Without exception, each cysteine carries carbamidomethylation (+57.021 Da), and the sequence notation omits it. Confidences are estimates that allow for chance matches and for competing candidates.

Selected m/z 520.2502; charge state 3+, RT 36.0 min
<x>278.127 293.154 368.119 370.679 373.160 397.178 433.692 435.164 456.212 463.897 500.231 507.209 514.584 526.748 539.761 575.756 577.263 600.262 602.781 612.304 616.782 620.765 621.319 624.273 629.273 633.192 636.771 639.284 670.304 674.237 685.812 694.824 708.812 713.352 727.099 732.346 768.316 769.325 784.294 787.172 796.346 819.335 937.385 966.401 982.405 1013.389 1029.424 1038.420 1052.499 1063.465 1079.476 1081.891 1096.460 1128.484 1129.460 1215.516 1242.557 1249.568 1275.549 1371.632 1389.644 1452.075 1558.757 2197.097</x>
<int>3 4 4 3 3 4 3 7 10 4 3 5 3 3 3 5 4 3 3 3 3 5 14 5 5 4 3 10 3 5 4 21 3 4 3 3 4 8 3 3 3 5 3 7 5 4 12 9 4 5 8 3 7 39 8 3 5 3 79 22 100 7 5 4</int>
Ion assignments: 674.237 is y(5); 1029.424 is y(8); 1128.484 is y(9); 1275.549 is y(10); 694.824 is y(11)^2; 1249.568 is b(11); 293.154 is y(2)-NH3; 784.294 is y(6)-H2O; 629.273 is y(10)-H2O^2; 1371.632 is y(11)-NH3; 685.812 is y(11)-H2O^2; 514.584 is prec-NH3^3
Putative peptide: GILFVINQPDVYK and an iron(III) ion in place of three protons (+52.911 Da), position not fixed by the fragments (strong)
Source protein: Nascent polypeptide-associated complex subunit alpha (PDIGIT_LOCUS1399, A0A9W4XDZ3) | Taxon: Periconia digitata | Precursor neutral mass: 1557.729 Da

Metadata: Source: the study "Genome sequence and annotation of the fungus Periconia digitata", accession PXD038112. The sample comes from Periconia digitata. The sample: strain: Y3 (CNCM I-4278); material: mycelium. Proteolysis: trypsin. Instrument used: timsTOF Pro.